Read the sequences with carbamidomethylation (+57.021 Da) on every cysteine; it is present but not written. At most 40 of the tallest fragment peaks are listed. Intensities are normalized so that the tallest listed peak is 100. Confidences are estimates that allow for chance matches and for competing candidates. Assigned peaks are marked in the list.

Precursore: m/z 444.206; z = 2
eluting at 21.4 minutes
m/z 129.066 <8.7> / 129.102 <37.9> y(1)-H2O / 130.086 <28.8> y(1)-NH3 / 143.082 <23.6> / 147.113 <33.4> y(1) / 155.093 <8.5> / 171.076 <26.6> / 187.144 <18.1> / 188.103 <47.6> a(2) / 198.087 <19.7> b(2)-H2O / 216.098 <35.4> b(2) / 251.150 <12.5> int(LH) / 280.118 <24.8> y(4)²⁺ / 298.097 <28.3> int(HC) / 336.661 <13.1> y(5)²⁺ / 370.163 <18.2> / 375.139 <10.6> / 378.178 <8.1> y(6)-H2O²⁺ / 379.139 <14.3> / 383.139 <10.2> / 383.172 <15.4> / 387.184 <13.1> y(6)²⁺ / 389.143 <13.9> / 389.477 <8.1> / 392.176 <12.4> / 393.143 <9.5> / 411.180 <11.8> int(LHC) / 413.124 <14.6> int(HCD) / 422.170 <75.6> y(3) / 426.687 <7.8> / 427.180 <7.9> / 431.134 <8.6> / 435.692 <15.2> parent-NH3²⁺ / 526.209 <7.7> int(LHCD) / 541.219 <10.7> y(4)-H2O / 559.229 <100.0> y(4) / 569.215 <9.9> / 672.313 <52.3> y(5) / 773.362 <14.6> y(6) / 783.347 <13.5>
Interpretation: NTLHCDK
Probability: 0.99
PTMs: only the fixed ones
Elemental formula: C35H58N12O13S
Calculated mass: 886.3967 Da
Cleavages seen: 5 of 6
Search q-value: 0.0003
Source protein: Nucleoporin Nup43 (LOC113496447, A0A7E5VT44)
Protein positions: 320-326
Observed mass: 886.397 Da
Specificity: one end was not made by the enzyme
Stretches of unproven order: C5-D6

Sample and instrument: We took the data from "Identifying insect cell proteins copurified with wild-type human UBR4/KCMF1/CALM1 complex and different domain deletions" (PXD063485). Sample origin: Trichoplusia ni. Sample conditions: strain: High Five cells; material: purified recombinant human UBR4/KCMF1/CALM1 complex with copurified insect proteins; extract: HisTrap affinity and size-exclusion purification. Proteins were cut into peptides with trypsin. Note that the data were acquired on Orbitrap Exploris 480 with HCD fragmentation.